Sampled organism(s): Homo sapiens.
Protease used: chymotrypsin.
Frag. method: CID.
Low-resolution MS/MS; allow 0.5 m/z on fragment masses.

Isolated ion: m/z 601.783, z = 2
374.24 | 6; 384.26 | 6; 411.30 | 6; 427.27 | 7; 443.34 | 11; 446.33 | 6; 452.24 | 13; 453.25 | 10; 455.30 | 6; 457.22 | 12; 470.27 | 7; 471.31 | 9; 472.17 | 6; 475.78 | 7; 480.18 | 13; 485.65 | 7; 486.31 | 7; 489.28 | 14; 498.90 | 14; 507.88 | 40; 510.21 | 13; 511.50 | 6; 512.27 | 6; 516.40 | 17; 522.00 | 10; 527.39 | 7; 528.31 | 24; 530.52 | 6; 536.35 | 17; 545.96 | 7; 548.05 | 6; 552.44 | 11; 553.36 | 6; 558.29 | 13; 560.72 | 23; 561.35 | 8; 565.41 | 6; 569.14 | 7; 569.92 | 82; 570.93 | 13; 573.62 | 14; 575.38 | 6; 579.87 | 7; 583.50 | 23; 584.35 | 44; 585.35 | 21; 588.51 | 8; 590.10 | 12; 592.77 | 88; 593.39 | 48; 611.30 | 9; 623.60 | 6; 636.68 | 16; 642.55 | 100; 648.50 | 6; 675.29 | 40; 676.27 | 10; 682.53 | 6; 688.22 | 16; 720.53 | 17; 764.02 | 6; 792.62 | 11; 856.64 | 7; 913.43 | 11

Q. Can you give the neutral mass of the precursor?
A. A neutral mass of 1201.551 Da follows from (m/z − 1.00728) × 2.

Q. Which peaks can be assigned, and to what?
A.
- precursor-H2O++, 592.77
- b6, 675.29
- b9++, 507.88
- y5, 528.31
- b8, 913.43
- b6 isotope, 676.27
- b4-NH3, 486.31
- y4, 427.27

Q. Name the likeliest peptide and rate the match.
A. AQRM[Oxidation]GDTHTGL, probability 0.99

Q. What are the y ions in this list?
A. y4 and y5.

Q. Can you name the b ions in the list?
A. b6, b8 and b9.